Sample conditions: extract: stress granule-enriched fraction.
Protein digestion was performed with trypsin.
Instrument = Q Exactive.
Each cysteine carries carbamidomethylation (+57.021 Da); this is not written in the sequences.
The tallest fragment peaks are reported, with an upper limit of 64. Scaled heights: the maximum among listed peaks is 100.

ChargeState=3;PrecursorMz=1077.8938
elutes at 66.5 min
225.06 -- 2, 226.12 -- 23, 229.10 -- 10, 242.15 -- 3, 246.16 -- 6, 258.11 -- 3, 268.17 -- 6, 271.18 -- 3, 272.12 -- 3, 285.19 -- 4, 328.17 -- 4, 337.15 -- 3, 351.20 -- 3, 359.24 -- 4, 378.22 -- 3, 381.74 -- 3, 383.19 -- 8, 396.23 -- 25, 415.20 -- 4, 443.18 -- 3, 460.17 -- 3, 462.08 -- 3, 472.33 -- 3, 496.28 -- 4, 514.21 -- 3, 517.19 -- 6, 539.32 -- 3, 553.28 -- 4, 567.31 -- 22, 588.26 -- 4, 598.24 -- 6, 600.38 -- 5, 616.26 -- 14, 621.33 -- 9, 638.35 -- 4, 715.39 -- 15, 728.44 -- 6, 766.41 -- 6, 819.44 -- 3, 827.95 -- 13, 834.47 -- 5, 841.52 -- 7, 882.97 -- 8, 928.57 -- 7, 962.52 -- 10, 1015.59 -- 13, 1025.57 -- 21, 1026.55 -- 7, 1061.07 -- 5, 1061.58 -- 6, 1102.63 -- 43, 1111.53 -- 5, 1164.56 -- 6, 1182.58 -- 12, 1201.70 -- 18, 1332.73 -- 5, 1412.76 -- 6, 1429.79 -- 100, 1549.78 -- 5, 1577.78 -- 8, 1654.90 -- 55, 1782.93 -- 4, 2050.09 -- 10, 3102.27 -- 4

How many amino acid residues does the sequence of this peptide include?
The peptide has 32 residues.

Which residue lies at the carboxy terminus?
Arginine (R)

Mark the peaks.
int. QP (226.12) | int. PM (229.10) | int. LQ (242.15) | y2 (246.16) | int. APV (268.17) | b3 (272.12) | int. PMV (328.17) | y3 (359.24) | int. PVGE (383.19) | int. PGLQ (396.23) | int. PMVS (415.20) | y4 (472.33) | int. PVGEL (496.28) | int. PQPMV (553.28) | int. PVGELA (567.31) | a7 (588.26) | b7-H2O (598.24) | y5 (600.38) | b7 (616.26) | int. PGLQPQ (621.33) | y13^2+ (715.39) | y6 (728.44) | y15-NH3^2+ (819.44) | y15^2+ (827.95) | y7 (841.52) | y16-H2O^2+ (882.97) | y8 (928.57) | y9 (1015.59) | y19^2+ (1025.57) | y20^2+ (1061.07) | y10 (1102.63) | b12 (1111.53) | b13-H2O (1164.56) | b13 (1182.58) | y11 (1201.70) | y12 (1332.73) | y13-NH3 (1412.76) | y13 (1429.79) | b17 (1577.78) | y15 (1654.90) | y16 (1782.93) | y19 (2050.09)

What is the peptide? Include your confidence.
GVDSDAAPVGELAPGLQPQPMVSSSLQQLLAR, 99%

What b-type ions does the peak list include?
b3, b7, b12, b13 and b17.

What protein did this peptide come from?
Pyrimidine-specific carbamoyl phosphate synthase-aspartate carbamoyl transferase (MDCFG202_LOCUS369411, A0A9N8WUL7, Gibberella zeae), residues 1895 to 1926; it is shared, with other genes numbering 1.

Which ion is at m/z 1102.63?
The identity of the m/z 1102.63 peak is y10: the last 10 residues (SSSLQQLLAR), charge 1+.